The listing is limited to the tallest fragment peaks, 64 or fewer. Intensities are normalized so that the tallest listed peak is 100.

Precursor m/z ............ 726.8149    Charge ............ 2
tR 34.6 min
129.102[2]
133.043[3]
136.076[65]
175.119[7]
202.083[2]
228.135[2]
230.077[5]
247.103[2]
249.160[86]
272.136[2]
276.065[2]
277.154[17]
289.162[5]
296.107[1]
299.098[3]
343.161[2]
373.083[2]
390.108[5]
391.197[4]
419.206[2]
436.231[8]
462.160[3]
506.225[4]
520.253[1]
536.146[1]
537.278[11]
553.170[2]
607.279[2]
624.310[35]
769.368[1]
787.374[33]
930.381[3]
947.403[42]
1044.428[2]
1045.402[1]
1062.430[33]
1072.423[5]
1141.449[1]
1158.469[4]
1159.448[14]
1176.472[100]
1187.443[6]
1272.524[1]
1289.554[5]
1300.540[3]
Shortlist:
1. YINDC(+57.02)YSTFNR | 99%
Mods: carbamidomethylation on C5
Elemental formula: C63H89N17O21S
Calculated monoisotopic mass: 1451.6140 Da
Backbone bonds with an ion: 10 of 10
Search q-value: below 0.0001
Source protein: Cryptic loci regulator 2 C-terminal domain-containing protein (SMACR_04774, A0A8S9A445)
Residues: 205-215
Organism: Sordaria macrospora
Measured neutral mass: 1451.615 Da
Order not shown by the fragments: none
Peaks accounted for: y9 at 1176.472, a2 at 249.160, Imm-Y at 136.076, y7 at 947.403, y5 at 624.310, y6 at 787.374, y8 at 1062.430, b2 at 277.154, y9-NH3 at 1159.448, y4 at 537.278, y3 at 436.231, y1 at 175.119, y2 at 289.162, internal ND at 230.077, internal NDC(+57.02) at 390.108, y10 at 1289.554, b3 at 391.197, b4 at 506.225, y9-H2O at 1158.469, y7-NH3 at 930.381, Imm-C(cam) at 133.043, internal IND at 343.161, internal IN at 228.135, internal ND-CO at 202.083, y5-NH3 at 607.279, y2-NH3 at 272.136, y8-H2O at 1044.428, internal DC(+57.02) at 276.065, y3-NH3 at 419.206, internal NDC(+57.02)Y at 553.170, y8-NH3 at 1045.402, y6-H2O at 769.368, y4-NH3 at 520.253, y10-NH3 at 1272.524

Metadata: The sample was sourced from Sordaria macrospora. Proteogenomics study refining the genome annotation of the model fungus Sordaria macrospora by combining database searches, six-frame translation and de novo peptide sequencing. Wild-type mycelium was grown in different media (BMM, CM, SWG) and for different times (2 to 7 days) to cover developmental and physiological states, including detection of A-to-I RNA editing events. Sample details: strain: R19027 (wild type); genotype: wild type; genome: PRJNA391581; material: mycelium; time: 7 days; medium: BMM liquid medium; method: trypsin digestion, pH 8. Protein digestion was performed with trypsin.